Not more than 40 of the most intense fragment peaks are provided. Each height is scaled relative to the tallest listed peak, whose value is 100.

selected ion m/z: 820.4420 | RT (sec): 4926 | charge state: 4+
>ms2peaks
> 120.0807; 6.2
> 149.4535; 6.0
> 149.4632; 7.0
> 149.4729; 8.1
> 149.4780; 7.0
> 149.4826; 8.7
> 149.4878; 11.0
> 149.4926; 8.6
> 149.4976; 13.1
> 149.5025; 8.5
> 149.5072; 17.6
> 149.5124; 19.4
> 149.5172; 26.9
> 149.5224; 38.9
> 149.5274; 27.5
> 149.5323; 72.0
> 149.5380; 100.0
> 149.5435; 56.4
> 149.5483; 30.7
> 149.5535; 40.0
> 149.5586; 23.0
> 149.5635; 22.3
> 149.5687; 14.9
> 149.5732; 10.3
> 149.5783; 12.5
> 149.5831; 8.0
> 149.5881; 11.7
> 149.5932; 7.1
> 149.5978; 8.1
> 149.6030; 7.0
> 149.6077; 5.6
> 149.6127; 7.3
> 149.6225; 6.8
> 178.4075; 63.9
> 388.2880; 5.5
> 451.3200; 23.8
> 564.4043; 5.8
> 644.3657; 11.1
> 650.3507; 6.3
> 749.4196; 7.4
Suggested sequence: [+304.2071]-VMDVTGDEEEEIK[+304.2071]QEINM[+15.9949]LK[+304.2071] (prob. 60%)
Identified fragments: [(451.3200, "y1+"), (564.4043, "y2+"), (650.3507, "b3+"), (749.4196, "b4+")]

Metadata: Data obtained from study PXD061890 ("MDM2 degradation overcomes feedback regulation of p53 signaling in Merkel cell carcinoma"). Sample species: Homo sapiens. Digestion enzyme: trypsin. Fragmentation was carried out by HCD, with Orbitrap Fusion Lumos as the instrument.